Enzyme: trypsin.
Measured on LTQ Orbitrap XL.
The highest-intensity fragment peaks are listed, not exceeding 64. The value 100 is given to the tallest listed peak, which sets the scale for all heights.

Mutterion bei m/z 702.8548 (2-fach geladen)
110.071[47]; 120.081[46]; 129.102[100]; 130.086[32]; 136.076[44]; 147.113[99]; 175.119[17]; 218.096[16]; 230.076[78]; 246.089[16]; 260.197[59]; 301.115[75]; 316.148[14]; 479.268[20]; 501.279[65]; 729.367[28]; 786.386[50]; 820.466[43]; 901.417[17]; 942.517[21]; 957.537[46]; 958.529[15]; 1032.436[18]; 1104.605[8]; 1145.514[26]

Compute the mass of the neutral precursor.
The neutral mass is 1403.695 Da, from (m/z − 1.00728) × 2.

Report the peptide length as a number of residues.
11 residues long.

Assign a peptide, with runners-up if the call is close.
NDAFHFNWLLK
Confidence: 99%

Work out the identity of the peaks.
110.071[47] [Imm-H]; 120.081[46] [Imm-F]; 129.102[100] [y1-H2O]; 130.086[32] [y1-NH3]; 136.076[44] [?]; 147.113[99] [y1]; 175.119[17] [?]; 218.096[16] [?]; 230.076[78] [b2]; 246.089[16] [?]; 260.197[59] [y2]; 301.115[75] [b3]; 316.148[14] [?]; 479.268[20] [y7(2+)]; 501.279[65] [?]; 729.367[28] [?]; 786.386[50] [?]; 820.466[43] [y6]; 901.417[17] [?]; 942.517[21] [?]; 957.537[46] [y7]; 958.529[15] [?]; 1032.436[18] [b8]; 1104.605[8] [y8]; 1145.514[26] [b9]

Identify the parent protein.
AMP nucleosidase (PP_3662, Q88GQ6), residues 346 to 356.

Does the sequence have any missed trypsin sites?
None were missed.

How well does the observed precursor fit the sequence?
The theoretical value, m/z 702.8566, yields a relative error of -2.5 ppm.